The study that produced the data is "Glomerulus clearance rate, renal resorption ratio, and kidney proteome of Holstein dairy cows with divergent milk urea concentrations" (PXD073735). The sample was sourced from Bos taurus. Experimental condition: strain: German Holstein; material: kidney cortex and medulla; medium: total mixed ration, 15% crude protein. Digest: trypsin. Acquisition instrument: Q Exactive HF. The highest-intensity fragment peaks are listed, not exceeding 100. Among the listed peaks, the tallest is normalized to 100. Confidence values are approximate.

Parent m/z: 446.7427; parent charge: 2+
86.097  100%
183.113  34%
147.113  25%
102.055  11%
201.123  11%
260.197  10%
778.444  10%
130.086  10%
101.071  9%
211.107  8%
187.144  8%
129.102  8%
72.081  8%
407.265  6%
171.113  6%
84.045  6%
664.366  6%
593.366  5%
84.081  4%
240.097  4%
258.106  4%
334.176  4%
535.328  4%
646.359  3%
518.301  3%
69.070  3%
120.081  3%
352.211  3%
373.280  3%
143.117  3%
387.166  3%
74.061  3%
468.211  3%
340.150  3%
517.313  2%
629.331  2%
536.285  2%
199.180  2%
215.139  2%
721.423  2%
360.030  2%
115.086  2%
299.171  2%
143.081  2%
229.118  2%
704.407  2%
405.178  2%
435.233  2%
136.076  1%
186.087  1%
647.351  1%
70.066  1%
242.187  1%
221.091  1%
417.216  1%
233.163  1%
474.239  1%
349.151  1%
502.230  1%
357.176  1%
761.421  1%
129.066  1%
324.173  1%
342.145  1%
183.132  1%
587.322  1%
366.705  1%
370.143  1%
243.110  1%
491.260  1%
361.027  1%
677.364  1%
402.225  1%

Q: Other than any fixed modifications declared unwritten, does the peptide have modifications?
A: Negative.

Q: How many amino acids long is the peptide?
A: A total of 7 residues.

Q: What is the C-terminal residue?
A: Lysine [K].

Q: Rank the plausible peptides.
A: EVEQFLK
Probability correct: 0.99

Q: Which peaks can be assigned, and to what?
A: [(147.11, "y1"), (260.20, "y2"), (407.27, "y3"), (535.33, "y4"), (664.37, "y5"), (229.12, "b2"), (129.10, "y1-H2O"), (130.09, "y1-NH3"), (242.19, "y2-H2O"), (517.31, "y4-H2O"), (518.30, "y4-NH3"), (646.36, "y5-H2O"), (324.17, "y5-NH3(2+)"), (211.11, "b2-H2O"), (340.15, "b3-H2O"), (468.21, "b4-H2O"), (102.06, "a1"), (201.12, "a2"), (240.10, "int EQ-H2O"), (258.11, "int EQ"), (357.18, "int VEQ"), (387.17, "int EQF-H2O"), (405.18, "int EQF"), (72.08, "immonium V"), (84.05, "immonium E-H2O"), (84.08, "immonium K-NH3"), (86.10, "immonium L/I"), (101.07, "immonium Q"), (120.08, "immonium F")]
Likely also present: IGQGYLIK (2+, m/z 446.27): b2 171.11, b3 299.17, y3 373.28, y5 593.37, y6 721.42, y7 778.44